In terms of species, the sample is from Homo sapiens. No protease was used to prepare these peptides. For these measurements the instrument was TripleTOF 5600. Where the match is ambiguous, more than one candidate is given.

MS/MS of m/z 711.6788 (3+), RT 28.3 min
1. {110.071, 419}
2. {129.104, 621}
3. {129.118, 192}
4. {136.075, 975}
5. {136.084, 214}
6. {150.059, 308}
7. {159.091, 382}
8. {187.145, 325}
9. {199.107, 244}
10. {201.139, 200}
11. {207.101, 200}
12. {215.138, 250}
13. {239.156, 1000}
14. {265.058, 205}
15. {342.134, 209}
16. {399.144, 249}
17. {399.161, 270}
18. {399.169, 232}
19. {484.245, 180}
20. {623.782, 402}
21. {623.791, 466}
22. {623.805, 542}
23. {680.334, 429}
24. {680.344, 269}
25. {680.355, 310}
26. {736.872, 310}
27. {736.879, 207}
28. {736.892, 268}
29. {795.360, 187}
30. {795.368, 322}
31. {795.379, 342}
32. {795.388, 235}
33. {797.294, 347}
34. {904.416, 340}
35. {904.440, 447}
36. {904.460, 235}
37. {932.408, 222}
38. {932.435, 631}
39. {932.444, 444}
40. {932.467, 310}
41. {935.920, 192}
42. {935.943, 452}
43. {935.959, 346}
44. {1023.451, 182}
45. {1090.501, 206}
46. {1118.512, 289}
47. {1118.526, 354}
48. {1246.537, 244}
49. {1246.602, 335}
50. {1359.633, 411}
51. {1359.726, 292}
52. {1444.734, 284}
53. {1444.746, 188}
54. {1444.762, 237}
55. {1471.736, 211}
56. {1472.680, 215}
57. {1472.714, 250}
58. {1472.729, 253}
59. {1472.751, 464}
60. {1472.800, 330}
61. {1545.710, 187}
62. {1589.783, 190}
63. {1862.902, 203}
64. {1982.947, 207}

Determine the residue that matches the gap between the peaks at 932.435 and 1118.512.
A residue mass of 186.079, that of tryptophan (W), matches the observed gap of 186.077.

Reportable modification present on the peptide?
No, none to report.

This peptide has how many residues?
Peptide length = 17 residues.

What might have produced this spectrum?
* YFREAQHWQLLPEDGIM | 0.99

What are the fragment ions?
imm(H) (110.071), imm(Y) (136.075), y1 (150.059), imm(W) (159.091), int. PED (342.134), b9²⁺ (623.791), b10²⁺ (680.334), b11²⁺ (736.872), b6 (795.379), a7 (904.440), b7 (932.435), b15²⁺ (935.943), b8 (1118.512), b9 (1246.602), b10 (1359.633), a11 (1444.746), b11 (1472.751)

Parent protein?
Semaphorin-7A (SEMA7A, O75326), residues 620 to 636.

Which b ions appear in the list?
b6, b7, b8, b9, b10, b11 and b15.

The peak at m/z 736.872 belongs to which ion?
The identity of the m/z 736.872 peak is b11²⁺: the first 11 residues (YFREAQHWQLL), charge 2+.

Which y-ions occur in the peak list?
y1.